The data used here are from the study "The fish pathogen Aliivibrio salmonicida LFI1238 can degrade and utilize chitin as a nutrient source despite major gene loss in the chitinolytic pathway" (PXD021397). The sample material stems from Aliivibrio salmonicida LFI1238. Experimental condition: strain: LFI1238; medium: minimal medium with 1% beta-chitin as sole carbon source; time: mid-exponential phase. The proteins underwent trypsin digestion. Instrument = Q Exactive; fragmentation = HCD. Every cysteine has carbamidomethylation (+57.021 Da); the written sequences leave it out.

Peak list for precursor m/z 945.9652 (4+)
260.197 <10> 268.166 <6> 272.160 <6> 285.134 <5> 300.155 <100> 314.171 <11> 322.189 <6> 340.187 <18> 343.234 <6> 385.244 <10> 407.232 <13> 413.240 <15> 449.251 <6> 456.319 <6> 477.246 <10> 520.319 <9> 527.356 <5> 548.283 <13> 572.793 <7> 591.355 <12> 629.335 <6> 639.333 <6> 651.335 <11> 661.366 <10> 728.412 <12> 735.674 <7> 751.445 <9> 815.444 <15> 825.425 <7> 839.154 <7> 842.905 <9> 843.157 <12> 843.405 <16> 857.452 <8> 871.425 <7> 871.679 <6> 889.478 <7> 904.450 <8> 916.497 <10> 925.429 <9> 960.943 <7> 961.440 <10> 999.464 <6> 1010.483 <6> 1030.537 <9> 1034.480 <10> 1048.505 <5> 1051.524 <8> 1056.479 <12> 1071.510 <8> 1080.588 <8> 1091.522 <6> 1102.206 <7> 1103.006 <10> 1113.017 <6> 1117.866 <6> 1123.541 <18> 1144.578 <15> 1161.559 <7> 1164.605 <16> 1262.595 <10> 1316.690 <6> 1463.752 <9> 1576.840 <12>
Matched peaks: 260.20 y2, 407.23 y3, 520.32 y4, 591.36 y5, 728.41 y6, 815.44 y7, 916.50 y8, 1030.54 y9, 1144.58 y10, 572.79 y10^2, 629.34 y11^2, 925.43 y16^2, 960.94 y17^2, 1034.48 y18^2, 1103.01 y19^2, 735.67 y19^3, 1010.48 y26^3, 1123.54 y29^3, 300.16 b3, 413.24 b4, 639.33 b6, 889.48 b8, 1316.69 b12, 1463.75 b13, 1576.84 b14, 857.45 b15^2, 1262.60 b22^2, 343.23 y3-CH4SO, 456.32 y4-CH4SO, 527.36 y5-CH4SO, 751.45 y7-CH4SO, 1080.59 y10-CH4SO, 272.16 a3, 385.24 a4, 285.13 internal HF, 314.17 internal AEL, 322.19 internal LHA, 340.19 internal ELP, 477.25 internal PELH, 548.28 internal PELHA, 661.37 internal PELHAI, 961.44 y17^2 iso1
Possible sequences:
#1 VAELPELHAINEFIHFACTSEDINNTSHALM[+15.9949]LK (confidence 0.99)
Theoretical neutral mass: 3779.8287 Da
Bonds covered: 21 of 32
Neutral mass: 3779.832 Da